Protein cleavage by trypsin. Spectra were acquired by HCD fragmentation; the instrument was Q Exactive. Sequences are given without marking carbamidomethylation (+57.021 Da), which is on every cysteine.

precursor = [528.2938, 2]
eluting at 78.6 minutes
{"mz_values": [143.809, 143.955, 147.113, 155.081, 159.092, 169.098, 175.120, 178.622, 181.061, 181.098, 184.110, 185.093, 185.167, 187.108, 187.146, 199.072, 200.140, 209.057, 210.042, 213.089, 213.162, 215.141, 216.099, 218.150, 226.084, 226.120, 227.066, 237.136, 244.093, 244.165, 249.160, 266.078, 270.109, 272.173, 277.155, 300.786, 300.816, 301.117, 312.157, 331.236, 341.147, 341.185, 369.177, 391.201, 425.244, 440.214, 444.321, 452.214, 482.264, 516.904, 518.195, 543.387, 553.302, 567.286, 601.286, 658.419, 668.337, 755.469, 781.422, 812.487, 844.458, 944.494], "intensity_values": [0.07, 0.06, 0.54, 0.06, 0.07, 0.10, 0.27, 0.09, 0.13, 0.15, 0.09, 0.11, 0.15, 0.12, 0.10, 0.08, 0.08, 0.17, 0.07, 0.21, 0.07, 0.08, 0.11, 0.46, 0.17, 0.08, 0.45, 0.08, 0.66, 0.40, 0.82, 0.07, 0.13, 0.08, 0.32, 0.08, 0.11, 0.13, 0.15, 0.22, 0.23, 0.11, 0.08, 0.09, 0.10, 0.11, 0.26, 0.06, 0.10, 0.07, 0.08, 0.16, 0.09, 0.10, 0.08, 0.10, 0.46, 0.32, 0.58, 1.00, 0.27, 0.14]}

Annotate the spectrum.
y1 147.113
y2-H2O 200.140
a2 216.099
y2 218.150
b2-H2O 226.084
b2-NH3 227.066
b2 244.093
GPD internal 270.109
b3 301.117
PDV internal 312.157
y3 331.236
GPDV internal 369.177
PDVL internal 425.244
y4 444.321
y5 543.387
y6 658.419
y7 755.469
y8 812.487

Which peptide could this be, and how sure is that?
DQGPDVLLAK
Probability correct: 0.90

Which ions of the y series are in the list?
y1, y2, y3, y4, y5, y6, y7 and y8.